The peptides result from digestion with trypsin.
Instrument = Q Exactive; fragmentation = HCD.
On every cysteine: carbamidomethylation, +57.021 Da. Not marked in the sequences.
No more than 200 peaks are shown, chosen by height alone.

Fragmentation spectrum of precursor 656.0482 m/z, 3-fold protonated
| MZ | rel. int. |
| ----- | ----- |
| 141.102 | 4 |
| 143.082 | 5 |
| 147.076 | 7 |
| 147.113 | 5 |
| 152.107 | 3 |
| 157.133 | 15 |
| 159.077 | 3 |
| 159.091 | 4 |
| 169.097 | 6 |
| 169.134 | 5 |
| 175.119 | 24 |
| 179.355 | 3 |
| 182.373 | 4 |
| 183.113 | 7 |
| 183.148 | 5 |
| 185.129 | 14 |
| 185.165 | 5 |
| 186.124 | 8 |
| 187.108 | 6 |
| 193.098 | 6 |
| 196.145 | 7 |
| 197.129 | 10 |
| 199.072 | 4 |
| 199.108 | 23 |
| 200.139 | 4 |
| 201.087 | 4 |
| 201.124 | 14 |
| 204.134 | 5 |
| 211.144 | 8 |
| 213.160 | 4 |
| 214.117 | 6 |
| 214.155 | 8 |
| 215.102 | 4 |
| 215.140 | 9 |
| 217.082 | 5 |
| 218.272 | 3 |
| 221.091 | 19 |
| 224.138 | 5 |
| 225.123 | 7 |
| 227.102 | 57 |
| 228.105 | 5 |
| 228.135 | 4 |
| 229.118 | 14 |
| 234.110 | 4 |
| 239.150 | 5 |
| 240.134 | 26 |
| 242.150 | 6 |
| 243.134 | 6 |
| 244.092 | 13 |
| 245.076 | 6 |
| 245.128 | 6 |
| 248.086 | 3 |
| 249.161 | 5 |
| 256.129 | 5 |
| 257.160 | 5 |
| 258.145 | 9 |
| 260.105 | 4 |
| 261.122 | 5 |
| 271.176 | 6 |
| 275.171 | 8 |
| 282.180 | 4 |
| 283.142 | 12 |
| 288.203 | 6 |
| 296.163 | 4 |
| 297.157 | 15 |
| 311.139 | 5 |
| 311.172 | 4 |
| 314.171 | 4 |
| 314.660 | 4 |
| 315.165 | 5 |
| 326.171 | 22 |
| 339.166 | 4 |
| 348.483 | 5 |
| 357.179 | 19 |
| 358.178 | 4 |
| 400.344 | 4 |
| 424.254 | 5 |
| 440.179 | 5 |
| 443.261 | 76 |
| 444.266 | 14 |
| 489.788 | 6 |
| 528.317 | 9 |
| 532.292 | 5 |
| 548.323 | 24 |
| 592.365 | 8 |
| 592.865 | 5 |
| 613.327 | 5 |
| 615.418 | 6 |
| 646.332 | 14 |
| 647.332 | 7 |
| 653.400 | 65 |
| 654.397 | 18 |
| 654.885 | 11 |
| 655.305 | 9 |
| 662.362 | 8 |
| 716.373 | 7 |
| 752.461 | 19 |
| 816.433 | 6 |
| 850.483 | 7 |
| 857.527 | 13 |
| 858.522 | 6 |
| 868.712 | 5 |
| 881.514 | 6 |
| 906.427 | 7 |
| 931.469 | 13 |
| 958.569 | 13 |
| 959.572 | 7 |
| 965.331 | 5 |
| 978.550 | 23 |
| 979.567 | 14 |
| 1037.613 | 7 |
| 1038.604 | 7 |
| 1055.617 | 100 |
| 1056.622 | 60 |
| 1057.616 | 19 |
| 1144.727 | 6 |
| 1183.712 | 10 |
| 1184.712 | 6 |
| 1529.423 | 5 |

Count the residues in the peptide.
The peptide is 18 residues long.

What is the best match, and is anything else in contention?
1. LDQLALEKPTGANTLLLR [0.99]

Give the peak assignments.
175.119 is y1, 201.124 is a2, 229.118 is b2, 256.129 is int. PTG, 271.176 is y2-NH3, 288.203 is y2, 296.163 is int. ALE-H2O, 314.171 is int. ALE, 339.166 is b3-H2O, 357.179 is b3, 528.317 is y10++, 592.365 is y11++, 592.865 is y11++ isotope, 615.418 is y5, 857.527 is y8, 958.569 is y9, 959.572 is y9 isotope, 1037.613 is y10-H2O, 1038.604 is y10-NH3, 1055.617 is y10, 1056.622 is y10 isotope, 1183.712 is y11, 1184.712 is y11 isotope

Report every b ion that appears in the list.
b2 and b3.

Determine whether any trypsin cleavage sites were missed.
None present.

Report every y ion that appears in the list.
y1, y2, y5, y8, y9, y10 and y11.